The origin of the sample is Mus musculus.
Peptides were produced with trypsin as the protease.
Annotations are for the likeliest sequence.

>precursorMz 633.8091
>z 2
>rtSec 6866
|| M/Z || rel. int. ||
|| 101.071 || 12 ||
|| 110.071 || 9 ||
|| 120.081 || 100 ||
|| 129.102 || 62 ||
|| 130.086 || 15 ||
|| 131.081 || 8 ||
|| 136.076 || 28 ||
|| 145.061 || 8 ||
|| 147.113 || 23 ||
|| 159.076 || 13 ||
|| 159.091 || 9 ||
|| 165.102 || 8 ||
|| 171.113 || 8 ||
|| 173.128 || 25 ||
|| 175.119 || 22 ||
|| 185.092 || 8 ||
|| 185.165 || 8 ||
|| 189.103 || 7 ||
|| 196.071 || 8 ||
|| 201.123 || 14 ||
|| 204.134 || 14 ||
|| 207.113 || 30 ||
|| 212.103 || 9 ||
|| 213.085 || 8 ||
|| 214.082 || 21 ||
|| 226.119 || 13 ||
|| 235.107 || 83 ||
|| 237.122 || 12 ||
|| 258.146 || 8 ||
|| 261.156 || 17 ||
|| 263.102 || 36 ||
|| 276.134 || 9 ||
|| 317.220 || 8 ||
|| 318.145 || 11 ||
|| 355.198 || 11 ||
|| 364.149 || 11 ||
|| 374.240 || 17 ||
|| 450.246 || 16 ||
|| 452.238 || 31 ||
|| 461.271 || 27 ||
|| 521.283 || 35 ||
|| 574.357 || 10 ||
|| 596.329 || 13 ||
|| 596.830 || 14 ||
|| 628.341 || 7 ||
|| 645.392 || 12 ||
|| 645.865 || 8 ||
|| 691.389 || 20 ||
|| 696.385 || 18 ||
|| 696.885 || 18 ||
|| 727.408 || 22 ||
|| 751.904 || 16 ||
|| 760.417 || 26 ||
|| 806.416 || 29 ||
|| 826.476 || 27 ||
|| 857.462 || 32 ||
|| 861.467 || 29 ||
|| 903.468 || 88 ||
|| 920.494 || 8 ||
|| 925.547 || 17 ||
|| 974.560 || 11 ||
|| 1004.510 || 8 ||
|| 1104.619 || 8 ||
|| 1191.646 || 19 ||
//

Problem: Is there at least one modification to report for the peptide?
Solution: Yes, namely formylation on S5.

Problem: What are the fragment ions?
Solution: 175.119 (y1+), 450.246 (y4+), 521.283 (y5+), 691.389 (y7+), 806.416 (y8+), 903.468 (y9+), 452.238 (y9++), 1004.510 (y10+), 263.102 (b2+), 364.149 (b3+), 235.107 (a2+), 276.134 (internal GAF), 120.081 (immonium F)

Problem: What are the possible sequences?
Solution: DFTPS(+27.99)GIAGAFR (0.90)

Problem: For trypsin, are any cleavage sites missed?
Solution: None.